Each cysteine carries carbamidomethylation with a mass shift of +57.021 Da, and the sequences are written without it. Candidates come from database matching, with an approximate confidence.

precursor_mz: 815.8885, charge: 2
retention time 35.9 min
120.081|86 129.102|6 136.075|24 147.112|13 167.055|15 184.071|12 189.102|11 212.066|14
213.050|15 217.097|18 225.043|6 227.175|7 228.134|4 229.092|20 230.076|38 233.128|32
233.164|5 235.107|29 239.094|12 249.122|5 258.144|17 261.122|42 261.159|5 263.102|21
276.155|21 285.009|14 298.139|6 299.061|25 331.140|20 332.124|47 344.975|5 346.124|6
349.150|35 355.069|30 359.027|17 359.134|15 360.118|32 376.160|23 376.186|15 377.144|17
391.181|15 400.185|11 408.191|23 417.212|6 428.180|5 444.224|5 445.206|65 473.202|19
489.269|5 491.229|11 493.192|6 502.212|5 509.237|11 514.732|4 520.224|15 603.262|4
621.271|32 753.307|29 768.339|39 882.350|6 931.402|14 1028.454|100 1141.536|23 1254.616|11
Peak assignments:
147.11 → y1
276.16 → y2
391.18 → y3
520.22 → y4
621.27 → y5
768.34 → y6
931.40 → y7
1028.45 → y8
514.73 → y8²⁺
1141.54 → y9
1254.62 → y10
230.08 → b2
377.14 → b3
129.10 → y1-H2O
258.14 → y2-H2O
502.21 → y4-H2O
603.26 → y5-H2O
376.16 → y6-NH3²⁺
212.07 → b2-H2O
213.05 → b2-NH3
359.13 → b3-H2O
360.12 → b3-NH3
473.20 → b4-NH3
349.15 → a3
227.18 → internal LL
233.13 → internal PY-CO
233.16 → internal FL-CO
235.11 → internal N(deam)F-CO
249.12 → internal FT
261.12 → internal PY
261.16 → internal FL
263.10 → internal N(deam)F
346.12 → internal TED
376.19 → internal N(deam)FL
408.19 → internal PYF
489.27 → internal N(deam)FLL
493.19 → internal FTED
509.24 → internal PYFT
753.31 → internal PYFTED
120.08 → imm. F
136.08 → imm. Y
Top candidate: NN(deam)FLLPYFTEDEK (prob. 60%); alternatively N(deam)NFLLPYFTEDEK (prob. 35%)
Protein's organism: Homo sapiens | Precursor neutral mass: 1629.762 Da

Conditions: The analysed material came from Homo sapiens. Study of full-length transmembrane alpha-Klotho expression across human tissues and primary cells, using antibody methods plus targeted PRM mass spectrometry. Gel bands of 75-150 kDa were digested and analysed to detect full-length isoform-specific peptides. Recombinant human alpha-Klotho served as reference control. The sample: method: PRM, Q Exactive, gel band 75-150 kDa; material: recombinant human full-length alpha-Klotho protein (control). For digestion, trypsin was used. Fragmentation by HCD.